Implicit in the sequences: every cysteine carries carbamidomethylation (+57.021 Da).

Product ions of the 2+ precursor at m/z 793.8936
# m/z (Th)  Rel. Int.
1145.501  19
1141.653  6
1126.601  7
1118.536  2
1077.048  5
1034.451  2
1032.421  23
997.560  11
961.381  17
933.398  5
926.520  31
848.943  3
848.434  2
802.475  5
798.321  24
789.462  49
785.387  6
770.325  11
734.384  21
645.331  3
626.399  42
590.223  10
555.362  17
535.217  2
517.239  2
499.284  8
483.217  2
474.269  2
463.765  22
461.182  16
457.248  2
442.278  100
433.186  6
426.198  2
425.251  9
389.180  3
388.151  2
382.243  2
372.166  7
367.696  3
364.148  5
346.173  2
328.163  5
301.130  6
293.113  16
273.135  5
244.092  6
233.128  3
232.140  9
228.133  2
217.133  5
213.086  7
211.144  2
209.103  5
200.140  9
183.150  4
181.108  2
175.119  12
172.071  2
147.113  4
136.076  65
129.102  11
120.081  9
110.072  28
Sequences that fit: {"[Gln->pyro-Glu]-QWYEAHYAIPIGR": "high, 99%"}
Formula: C76H103N19O19
Monoisotopic mass: 1585.7678 Da
Precursor mass error: +3.1 ppm
Matched intensity: 80%
Backbone bonds with an ion: 10 of 12
Protein match: 40S ribosomal protein S8 (NEMVEDRAFT_v1g195152, A7T0C1)
Residues: 111-123
Order not shown by the fragments: Q1-W2, P10-I11
Labelled peaks: immonium H (110.072) | immonium Y (136.076) | y1+ (175.119) | int(AH-CO) (181.108) | int(IP-CO) (183.150) | int(AH) (209.103) | int(IP) (211.144) | y2+ (232.140) | int(HY-CO) (273.135) | int(YE) (293.113) | int(HY) (301.130) | int(YEA) (364.148) | int(AHY) (372.166) | y4-NH3+ (425.251) | a3+ (433.186) | y4+ (442.278) | b3+ (461.182) | y8++ (463.765) | y9++ (499.284) | y5+ (555.362) | b4+ (590.223) | y6+ (626.399) | y11++ (645.331) | a6+ (770.325) | y7+ (789.462) | b6+ (798.321) | y8+ (926.520) | b7+ (961.381) | y9+ (997.560) | b8+ (1032.421) | y10+ (1126.601) | b9+ (1145.501)

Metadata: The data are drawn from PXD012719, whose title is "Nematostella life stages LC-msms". The biological material was derived from Nematostella vectensis. The protein sample was treated with trypsin for digestion. Fragmentation by HCD; spectra measured on Q Exactive.